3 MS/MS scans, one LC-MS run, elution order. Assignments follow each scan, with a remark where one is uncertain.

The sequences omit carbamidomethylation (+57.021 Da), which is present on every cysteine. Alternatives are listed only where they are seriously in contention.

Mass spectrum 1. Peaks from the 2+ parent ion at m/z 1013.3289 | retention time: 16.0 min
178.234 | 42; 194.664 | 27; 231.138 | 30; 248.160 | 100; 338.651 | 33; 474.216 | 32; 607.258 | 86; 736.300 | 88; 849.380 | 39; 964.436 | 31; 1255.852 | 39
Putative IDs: {"ES(+79.97)S(+79.97)ES(+79.97)TNTTIEDEDTK": "15%", "ESS(+79.97)ES(+79.97)T(+79.97)NTTIEDEDTK": "10%", "ES(+79.97)S(+79.97)EST(+79.97)NTTIEDEDTK": "10%", "ES(+79.97)SES(+79.97)T(+79.97)NTTIEDEDTK": "10%"}
Positional isomers that this scan does not fully resolve.
Fragment matches for the first candidate:
* 231.138 = y2-NH3
* 248.160 = y2
* 474.216 = y4-H2O
* 607.258 = y5
* 736.300 = y6
* 849.380 = y7

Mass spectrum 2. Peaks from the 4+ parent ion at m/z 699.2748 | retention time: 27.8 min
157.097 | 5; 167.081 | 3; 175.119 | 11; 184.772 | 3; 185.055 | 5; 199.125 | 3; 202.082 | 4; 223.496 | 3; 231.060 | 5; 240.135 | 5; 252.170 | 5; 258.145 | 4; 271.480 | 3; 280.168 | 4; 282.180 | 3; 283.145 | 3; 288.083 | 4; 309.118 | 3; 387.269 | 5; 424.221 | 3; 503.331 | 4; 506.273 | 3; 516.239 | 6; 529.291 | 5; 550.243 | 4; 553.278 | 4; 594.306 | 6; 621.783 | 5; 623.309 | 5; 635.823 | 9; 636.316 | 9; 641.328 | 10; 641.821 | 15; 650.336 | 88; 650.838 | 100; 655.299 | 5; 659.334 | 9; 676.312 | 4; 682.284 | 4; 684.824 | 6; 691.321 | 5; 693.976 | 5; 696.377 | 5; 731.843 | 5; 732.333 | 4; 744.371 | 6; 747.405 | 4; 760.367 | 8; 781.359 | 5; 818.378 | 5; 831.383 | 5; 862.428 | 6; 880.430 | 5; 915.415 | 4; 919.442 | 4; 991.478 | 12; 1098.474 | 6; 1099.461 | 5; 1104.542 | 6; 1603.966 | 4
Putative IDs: {"NDGVKES(+79.97)SES(+79.97)TNTT(+79.97)IEDEDTKVR": "10%", "NDGVKESS(+79.97)ES(+79.97)TNTT(+79.97)IEDEDTKVR": "10%", "NDGVKES(+79.97)S(+79.97)ESTNTT(+79.97)IEDEDTKVR": "10%", "NDGVKES(+79.97)S(+79.97)ES(+79.97)TNTTIEDEDTKVR": "5%"}
Positional isomers that this scan does not fully resolve.
Fragment matches for the first candidate:
* 175.119 = y1
* 202.082 = a2
* 252.170 = y4 2+
* 503.331 = y4
* 594.306 = y10-H3PO4 2+
* 747.405 = y6
* 862.428 = y7
* 991.478 = y8
* 1104.542 = y9

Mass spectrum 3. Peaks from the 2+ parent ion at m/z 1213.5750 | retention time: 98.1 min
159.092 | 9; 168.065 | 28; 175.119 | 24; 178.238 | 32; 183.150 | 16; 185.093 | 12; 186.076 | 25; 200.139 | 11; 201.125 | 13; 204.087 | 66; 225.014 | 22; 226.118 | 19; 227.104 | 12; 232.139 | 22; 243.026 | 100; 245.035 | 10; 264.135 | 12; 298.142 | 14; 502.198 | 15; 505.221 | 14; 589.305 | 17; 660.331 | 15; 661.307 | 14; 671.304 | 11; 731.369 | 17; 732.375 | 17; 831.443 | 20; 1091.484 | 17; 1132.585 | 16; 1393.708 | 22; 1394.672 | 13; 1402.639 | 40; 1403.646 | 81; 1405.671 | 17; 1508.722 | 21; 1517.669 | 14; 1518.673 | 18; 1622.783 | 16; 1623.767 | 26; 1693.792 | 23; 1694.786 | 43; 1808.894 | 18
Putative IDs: unassigned

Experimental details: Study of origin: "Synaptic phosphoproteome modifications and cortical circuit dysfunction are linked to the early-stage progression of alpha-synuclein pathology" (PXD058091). Sample source (organism): Mus musculus. Recorded for this sample: strain: C57; material: sensorimotor cortex homogenate; treatment: monomeric alpha-synuclein (control); time: 3 months post-injection; extract: phosphopeptide enrichment (PolyMAC). The protein sample was treated with trypsin for digestion. The instrument was Orbitrap Fusion Lumos, and the fragmentation method was HCD.